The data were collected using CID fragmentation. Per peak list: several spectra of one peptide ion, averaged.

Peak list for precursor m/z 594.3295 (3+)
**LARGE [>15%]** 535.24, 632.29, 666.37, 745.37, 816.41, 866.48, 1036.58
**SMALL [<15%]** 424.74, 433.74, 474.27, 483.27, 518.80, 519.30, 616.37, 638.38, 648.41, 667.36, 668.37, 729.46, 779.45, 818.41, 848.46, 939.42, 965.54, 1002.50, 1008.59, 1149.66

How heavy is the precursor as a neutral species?
The value is 1779.967 Da, the product of (m/z − 1.00728) and 3.

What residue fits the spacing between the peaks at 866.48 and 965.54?
Gap: 99.06 | Match: valine (V) | Residue mass: 99.07

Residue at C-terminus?
R = arginine.

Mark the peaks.
b8-18^2 424.74
b8^2 433.74
b9-18^2 474.27
b9^2 483.27
b10^2 518.80
b10^2 iso1 519.30
y5 535.24
y6 632.29
b6 666.37
b6 iso1 667.36
y7 745.37
b7 779.45
y8 816.41
b8-18 848.46
b8 866.48
b9 965.54
y10 1002.50
a10 1008.59
b10 1036.58
b11 1149.66

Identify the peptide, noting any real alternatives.
MARPPILSVALPSDTGR
Confidence in the match: 99%

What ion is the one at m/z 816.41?
m/z 816.41: y8, the last 8 residues (ALPSDTGR), charge 1+.